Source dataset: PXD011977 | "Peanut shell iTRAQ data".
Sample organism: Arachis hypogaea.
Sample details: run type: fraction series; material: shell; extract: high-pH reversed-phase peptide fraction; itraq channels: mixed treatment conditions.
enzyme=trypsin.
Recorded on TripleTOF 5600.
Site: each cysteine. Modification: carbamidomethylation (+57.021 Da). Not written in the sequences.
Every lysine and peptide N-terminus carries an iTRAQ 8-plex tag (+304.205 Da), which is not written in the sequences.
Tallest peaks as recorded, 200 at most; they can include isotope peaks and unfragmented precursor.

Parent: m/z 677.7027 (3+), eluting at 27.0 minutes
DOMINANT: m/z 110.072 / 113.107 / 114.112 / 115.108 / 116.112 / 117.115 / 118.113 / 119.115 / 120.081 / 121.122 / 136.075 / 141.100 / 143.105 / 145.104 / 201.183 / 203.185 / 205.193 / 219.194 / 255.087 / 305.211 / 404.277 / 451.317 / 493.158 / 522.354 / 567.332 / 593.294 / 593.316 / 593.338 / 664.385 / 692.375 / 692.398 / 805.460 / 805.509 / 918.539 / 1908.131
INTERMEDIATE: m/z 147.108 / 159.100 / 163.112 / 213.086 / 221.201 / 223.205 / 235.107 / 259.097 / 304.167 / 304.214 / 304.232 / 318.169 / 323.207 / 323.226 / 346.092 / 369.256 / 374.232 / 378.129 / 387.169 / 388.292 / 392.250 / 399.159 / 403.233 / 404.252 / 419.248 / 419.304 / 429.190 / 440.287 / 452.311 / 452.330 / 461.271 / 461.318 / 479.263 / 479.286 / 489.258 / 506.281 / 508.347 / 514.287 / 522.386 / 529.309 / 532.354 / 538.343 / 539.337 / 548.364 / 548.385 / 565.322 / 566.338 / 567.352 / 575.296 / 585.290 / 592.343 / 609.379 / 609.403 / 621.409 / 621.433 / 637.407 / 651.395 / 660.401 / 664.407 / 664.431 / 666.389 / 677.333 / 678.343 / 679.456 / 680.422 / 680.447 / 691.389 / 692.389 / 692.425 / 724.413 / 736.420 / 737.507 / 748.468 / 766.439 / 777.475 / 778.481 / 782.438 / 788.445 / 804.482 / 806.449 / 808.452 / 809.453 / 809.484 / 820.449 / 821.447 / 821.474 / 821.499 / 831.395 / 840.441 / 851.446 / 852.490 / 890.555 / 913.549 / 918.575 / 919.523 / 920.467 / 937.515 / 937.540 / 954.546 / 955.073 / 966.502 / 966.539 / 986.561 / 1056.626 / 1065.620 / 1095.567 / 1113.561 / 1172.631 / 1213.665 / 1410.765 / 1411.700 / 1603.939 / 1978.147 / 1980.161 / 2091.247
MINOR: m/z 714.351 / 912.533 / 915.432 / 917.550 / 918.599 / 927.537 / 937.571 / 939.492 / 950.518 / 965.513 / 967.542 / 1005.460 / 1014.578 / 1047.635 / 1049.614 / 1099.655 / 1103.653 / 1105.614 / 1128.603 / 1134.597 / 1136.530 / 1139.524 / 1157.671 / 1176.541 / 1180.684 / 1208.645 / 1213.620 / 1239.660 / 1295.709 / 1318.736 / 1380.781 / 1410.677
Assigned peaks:
113.11  tag reporter
114.11  tag reporter
115.11  tag reporter
116.11  tag reporter
117.12  tag reporter
118.11  tag reporter
119.12  tag reporter
121.12  tag reporter
305.21  cleaved tag
378.13  int FDD
392.25  b1
440.29  int NVLI
451.32  y1
461.27  b2-18
493.16  int FDDD
522.35  y2
565.32  a3
593.32  b3
621.43  y3
692.40  b4
777.48  a5
778.48  a5 13C
788.45  b5-17
805.46  b5
820.45  y12^2
890.56  a6
918.54  b6
966.50  y6
1065.62  b7
1095.57  y7-18
1113.56  y7
1208.65  y8-18
1410.68  b10
Candidate: SSNVLIFDDDVAK 0.99
Molecular formula: C76[13C]14H147N21[15N]2O29 | Share of listed intensity explained: 38% | Cleavages seen: 9 of 12 | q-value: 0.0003 | Measured neutral mass: 2030.086 Da